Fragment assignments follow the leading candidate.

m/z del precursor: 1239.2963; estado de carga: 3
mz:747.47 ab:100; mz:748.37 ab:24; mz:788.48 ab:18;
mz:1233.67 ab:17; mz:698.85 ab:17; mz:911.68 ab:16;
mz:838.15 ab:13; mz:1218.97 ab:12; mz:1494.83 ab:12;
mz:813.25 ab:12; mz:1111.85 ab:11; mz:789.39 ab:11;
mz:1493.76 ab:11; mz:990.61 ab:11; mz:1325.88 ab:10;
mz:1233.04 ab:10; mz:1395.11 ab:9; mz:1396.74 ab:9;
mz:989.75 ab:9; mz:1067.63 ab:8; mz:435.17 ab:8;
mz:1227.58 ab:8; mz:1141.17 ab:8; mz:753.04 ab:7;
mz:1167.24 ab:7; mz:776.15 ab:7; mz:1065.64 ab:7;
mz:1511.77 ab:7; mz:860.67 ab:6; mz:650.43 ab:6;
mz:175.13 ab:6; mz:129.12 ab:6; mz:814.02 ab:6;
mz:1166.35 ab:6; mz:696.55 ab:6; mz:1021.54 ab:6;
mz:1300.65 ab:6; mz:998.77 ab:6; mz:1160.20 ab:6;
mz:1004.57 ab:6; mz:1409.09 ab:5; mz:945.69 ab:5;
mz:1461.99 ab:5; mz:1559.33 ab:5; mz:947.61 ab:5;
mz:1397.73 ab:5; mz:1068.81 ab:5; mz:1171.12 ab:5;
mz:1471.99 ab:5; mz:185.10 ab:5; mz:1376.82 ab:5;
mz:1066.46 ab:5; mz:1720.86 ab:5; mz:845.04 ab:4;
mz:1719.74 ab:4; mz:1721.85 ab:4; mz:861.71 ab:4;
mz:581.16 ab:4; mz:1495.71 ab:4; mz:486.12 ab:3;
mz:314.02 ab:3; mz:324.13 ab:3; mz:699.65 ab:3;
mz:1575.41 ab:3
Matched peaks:
175.13,y(1)
435.17,y(3)
1065.64,y(9)
650.43,y(11)^2
1396.74,y(12)
1493.76,y(13)
747.47,y(13)^2
1719.74,y(15)
185.10,b(2)
314.02,b(3)
486.12,b(5)
696.55,b(12)^2
753.04,b(13)^2
788.48,b(14)^2
838.15,b(15)^2
911.68,b(16)^2
998.77,b(18)^2
1111.85,b(20)^2
1160.20,b(21)^2
1325.88,b(24)^2
989.75,b(18)-H2O^2
698.85,y(12)^2 or b(19)^3
1233.04,p-H2O^3
1066.46,y(9) iso1
1397.73,y(12) iso1
1720.86,y(15) iso1
Best hit: ALEATIEHIRQELAVFSSPEPPPHTSTPEDFIR with an M+1 precursor (0.70)

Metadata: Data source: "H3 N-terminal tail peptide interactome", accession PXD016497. This one is from Xenopus laevis. The sample: material: egg extract; extract: biotinylated H3.3 N-terminal tail peptide pull-down, streptavidin beads. The digesting enzyme was trypsin. Peptides were fragmented with HCD and the spectra were recorded on Orbitrap Fusion. Fragment m/z values are accurate only to about 0.5.